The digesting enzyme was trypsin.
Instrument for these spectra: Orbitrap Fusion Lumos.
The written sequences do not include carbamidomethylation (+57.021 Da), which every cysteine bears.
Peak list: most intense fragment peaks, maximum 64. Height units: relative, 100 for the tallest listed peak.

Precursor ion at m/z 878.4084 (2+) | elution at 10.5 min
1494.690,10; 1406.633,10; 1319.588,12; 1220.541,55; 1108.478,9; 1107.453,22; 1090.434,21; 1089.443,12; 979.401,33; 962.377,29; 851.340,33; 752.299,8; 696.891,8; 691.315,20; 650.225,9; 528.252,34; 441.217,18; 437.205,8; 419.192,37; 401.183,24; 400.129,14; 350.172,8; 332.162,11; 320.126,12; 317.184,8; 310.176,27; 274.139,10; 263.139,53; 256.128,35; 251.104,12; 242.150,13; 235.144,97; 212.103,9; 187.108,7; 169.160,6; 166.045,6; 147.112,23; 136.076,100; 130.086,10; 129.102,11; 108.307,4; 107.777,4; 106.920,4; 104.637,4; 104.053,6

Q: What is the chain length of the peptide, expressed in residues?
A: Residue count: 14.

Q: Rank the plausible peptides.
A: {"VYSSVLQQCYSMYK": "99%"}

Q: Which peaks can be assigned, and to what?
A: 136.08 (immonium Y), 235.14 (a2), 1220.54 (y9), 263.14 (b2), 419.19 (b4-H2O), 256.13 (internal SSV-H2O), 528.25 (y4), 979.40 (y7), 851.34 (y6), 962.38 (y7-NH3), 310.18 (y2), 147.11 (y1), 1107.45 (y8), 1090.43 (y8-NH3), 691.32 (y5), 441.22 (y3), 242.15 (internal LQ), 1089.44 (y8-H2O), 1319.59 (y10), 251.10 (internal YS), 332.16 (b3-H2O), 129.10 (y1-H2O), 274.14 (internal SSV), 1406.63 (y11), 130.09 (y1-NH3), 437.21 (b4), 350.17 (b3), 187.11 (internal SV), 104.05 (immonium M)

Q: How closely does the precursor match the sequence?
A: The calculated value is m/z 878.4077, and the resulting error is +0.8 ppm.

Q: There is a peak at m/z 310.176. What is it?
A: m/z 310.176 is assigned as y2, that is, the last 2 residues (YK), charge 1+.